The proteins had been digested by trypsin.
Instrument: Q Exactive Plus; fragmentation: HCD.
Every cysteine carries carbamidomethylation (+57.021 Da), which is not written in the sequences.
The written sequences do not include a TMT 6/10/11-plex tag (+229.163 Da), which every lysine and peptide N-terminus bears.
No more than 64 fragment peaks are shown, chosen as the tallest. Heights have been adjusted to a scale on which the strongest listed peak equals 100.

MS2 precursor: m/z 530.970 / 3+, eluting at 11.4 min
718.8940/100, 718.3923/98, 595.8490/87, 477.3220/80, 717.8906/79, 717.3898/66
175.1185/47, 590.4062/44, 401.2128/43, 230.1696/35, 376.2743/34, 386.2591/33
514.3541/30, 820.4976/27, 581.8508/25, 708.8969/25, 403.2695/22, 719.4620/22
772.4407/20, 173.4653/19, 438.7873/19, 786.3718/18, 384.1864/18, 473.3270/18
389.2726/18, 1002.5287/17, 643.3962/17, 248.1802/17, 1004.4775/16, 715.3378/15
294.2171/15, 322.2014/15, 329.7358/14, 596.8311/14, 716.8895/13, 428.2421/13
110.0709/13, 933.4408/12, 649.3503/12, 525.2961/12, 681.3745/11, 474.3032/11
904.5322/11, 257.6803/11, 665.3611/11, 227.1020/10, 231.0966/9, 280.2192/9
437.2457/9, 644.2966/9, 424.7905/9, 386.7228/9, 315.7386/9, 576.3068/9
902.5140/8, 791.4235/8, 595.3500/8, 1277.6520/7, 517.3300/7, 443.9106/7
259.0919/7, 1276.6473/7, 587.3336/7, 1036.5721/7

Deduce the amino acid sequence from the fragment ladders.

The precursor at m/z 530.970, charge 3+, has a neutral mass of 1589.888 Da.

Series: y; read from: C-terminus; start: water plus a proton (19.018):
y1 175.1185: +156.1007 = R
y3 401.2128: +226.0943 = a gap that could be E + P
y5 644.2966: +243.0838 = a gap that could be D + Q, or E + N, or G + W
y6 715.3378: +71.0412 = A
y7 786.3718: +71.0340 = A
y8 933.4408: +147.0690 = F
y9 1004.4775: +71.0367 = A
Step from the last y ion to MH+: 586.42 = K(+229.16) with the terminal +229.16

What the steps support is KAFAA[243.0838 Da][226.0943 Da]R; they leave the rest open.

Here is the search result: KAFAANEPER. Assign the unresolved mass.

NE accounts for the 243.0838 gap (calc. 243.086).
PE accounts for the 226.0943 gap (calc. 226.095).
Peptide mass: 1589.893 Da (calculated).

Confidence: 99%
Fragment assignments:
175.1185 → y1
401.2128 → y3
644.2966 → y5
715.3378 → y6
786.3718 → y7
933.4408 → y8
1004.4775 → y9
294.2171 → b1^2
329.7358 → b2^2
403.2695 → b3^2
438.7873 → b4^2
474.3032 → b5^2
595.8490 → b7^2
708.8969 → b9^2
384.1864 → y3-NH3
587.3336 → b7-NH3^2
525.2961 → precursor-NH3^3
230.1696 → cleaved tag